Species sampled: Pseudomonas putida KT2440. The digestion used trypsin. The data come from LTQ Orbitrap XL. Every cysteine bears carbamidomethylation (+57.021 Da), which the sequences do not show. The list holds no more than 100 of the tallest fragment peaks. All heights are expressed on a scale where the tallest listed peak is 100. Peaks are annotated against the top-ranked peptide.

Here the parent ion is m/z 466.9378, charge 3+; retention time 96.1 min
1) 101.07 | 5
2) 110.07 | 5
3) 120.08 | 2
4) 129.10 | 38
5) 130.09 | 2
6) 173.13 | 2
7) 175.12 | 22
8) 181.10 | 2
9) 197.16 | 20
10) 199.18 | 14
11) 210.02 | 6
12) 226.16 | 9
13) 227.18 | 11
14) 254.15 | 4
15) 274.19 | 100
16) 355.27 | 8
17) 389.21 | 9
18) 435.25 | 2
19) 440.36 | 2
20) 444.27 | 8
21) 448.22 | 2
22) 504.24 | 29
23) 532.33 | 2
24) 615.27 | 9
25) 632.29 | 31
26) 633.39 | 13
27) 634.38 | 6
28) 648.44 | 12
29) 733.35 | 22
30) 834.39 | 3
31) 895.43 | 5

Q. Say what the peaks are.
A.
m/z 101.07: Q immonium
m/z 175.12: y(1)
m/z 199.18: int LI-CO
m/z 227.18: int LI
m/z 274.19: y(2)
m/z 355.27: b(3)
m/z 389.21: y(3)
m/z 504.24: y(4)
m/z 615.27: y(5)-NH3
m/z 632.29: y(5)
m/z 648.44: b(6)-H2O
m/z 733.35: y(6)
m/z 834.39: y(7)

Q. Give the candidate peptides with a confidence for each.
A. KLIIPTTQDDVR
How sure: near certain

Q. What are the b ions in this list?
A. b3.